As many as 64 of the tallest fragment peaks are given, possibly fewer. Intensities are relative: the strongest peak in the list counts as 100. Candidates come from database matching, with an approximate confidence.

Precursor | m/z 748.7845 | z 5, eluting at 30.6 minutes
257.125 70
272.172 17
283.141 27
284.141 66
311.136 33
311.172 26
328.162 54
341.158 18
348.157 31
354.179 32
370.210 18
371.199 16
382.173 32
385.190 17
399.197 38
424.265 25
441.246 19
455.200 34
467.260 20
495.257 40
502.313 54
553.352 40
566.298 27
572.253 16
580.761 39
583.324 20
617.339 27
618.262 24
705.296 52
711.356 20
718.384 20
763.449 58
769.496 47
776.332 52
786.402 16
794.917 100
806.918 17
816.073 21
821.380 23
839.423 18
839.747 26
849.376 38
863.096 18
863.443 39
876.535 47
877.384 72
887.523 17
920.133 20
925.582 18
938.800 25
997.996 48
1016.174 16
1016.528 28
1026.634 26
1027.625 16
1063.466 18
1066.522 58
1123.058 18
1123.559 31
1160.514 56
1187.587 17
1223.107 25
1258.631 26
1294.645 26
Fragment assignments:
- y5, 502.31
- y6 +D, 617.34
- y7 +T, 718.38
- y15(2+), 794.92
- y19(2+), 998.00
- y20(2+) +H, 1066.52
- y20(3+), 711.36
- y21(2+) +I, 1123.06
- y22(2+) +E, 1187.59
- y23(2+) +A, 1223.11
- y24(2+) +A, 1258.63
- y24(3+), 839.42
- y25(3+) +A, 863.10
- y28(3+) +GGL, 938.80
- b3 +AAN, 257.13
- b4 +A, 328.16
- b5 +A, 399.20
- b7 +LA, 583.32
- y15-NH3(2+), 786.40
- b4-NH3, 311.14
- b5-NH3, 382.17
- b6-NH3, 495.26
- b7-NH3, 566.30
- b27-NH3(2+), 1294.65
- int(NAAL), 370.21
- y21(2+) M+1, 1123.56
Interpretation: AANAALALTEGGLAAAEIHGYADTRPVMANTTDAGRAK [90%]
Modified residues: none; Elemental formula: C158H259N49O54S; Error: +3.0 ppm; Backbone bonds with an ion: 16 of 37; From protein: Putative Outer membrane protein, OmpA/MotB family (NITMOv2_0198, A0A0K2G6R5); Neutral mass: 3738.886 Da; Stretches of unproven order: A1-N3, L6-A7, L8-E10, G11-L13, G20-D23, T24-T31, A34-K38

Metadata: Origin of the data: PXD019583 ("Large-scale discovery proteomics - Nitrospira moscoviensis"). Biological source: Nitrospira moscoviensis. Deep discovery proteomics of the nitrite-oxidizing bacterium Nitrospira moscoviensis grown on nitrite in a membrane bioreactor, to confirm expression of a genome-scale metabolic model. A soluble/whole-cell protein digest was split into 8 high pH reversed-phase fractions, and a membrane protein fraction was digested with five protease schemes; each was injected in duplicate. Sample details: strain: M-1; genome: NZ_CP011801.1; material: cells; medium: NOB mineral salts medium with nitrite; setting: membrane bioreactor, steady state; extract: membrane protein fraction (DDM solubilised). Cleaved with trypsin. Spectra from Q Exactive.